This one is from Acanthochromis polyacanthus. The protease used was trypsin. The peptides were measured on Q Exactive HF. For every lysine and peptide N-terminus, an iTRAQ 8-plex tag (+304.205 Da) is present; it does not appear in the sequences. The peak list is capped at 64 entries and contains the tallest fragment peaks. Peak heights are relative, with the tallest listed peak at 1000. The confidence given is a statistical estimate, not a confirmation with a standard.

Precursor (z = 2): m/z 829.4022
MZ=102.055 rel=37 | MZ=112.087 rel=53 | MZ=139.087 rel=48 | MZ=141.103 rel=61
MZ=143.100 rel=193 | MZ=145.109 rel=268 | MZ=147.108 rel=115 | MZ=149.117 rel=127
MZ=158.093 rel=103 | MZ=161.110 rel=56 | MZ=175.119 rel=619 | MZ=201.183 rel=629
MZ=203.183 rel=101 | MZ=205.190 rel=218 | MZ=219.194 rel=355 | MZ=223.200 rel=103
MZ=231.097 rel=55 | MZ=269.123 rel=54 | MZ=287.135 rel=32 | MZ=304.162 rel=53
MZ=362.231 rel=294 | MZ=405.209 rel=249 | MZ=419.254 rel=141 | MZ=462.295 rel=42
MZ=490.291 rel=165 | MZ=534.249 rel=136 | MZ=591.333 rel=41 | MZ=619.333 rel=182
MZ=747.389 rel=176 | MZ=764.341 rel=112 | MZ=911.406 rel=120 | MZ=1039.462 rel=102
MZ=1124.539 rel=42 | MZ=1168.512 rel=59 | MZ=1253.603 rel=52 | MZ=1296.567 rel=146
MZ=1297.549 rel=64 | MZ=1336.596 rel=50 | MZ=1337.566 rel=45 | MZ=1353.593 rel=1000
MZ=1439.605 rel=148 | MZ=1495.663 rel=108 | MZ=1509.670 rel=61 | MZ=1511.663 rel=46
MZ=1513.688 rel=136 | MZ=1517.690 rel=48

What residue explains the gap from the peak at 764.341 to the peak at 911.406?
The gap is 147.065, which matches phenylalanine (F), residue mass 147.068.

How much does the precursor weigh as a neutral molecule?
With 1.00728 as the proton mass, (m/z − 1.00728) × 2 = 1656.790 Da.

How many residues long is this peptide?
Residue count: 12.

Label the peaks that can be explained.
y1 175.12 | y2 304.16 | y3 405.21 | y4 534.25 | y6 764.34 | y7 911.41 | y8 1039.46 | y9 1168.51 | y11 1296.57 | b1 362.23 | b2 419.25 | b3 490.29 | b4 619.33 | b5 747.39 | b8 1124.54 | b9 1253.60 | y1-NH3 158.09 | y2-NH3 287.14 | a3 462.30 | internal-TE 231.10 | imm(E) 102.06 | imm(R-NH3) 112.09

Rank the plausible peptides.
GGAEQFTEETER
Assignment confidence: very high, 99%
Competing matches: none

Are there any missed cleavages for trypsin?
There are none.

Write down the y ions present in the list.
y1, y2, y3, y4, y6, y7, y8, y9 and y11.

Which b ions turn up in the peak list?
b1, b2, b3, b4, b5, b8 and b9.